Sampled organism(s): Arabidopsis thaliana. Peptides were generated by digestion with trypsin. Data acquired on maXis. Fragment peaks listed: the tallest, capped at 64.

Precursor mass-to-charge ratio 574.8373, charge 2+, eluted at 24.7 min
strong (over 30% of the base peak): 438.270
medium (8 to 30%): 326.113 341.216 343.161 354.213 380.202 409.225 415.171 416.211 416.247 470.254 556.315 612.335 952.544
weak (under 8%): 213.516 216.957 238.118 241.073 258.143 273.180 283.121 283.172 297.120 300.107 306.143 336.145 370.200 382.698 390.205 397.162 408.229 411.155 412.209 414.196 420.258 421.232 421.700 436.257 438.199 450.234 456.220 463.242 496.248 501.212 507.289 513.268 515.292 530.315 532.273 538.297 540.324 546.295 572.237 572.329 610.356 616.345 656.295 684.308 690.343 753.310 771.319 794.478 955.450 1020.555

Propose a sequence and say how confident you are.
PVASSAVVPPPK (99%)

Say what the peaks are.
| m/z | ion |
|---|---|
| 258.143 | int. VAS |
| 341.216 | y3 |
| 420.258 | y4-H2O |
| 438.270 | y4 |
| 513.268 | b6 |
| 612.335 | b7 |
| 794.478 | y8 |
| 952.544 | y10 |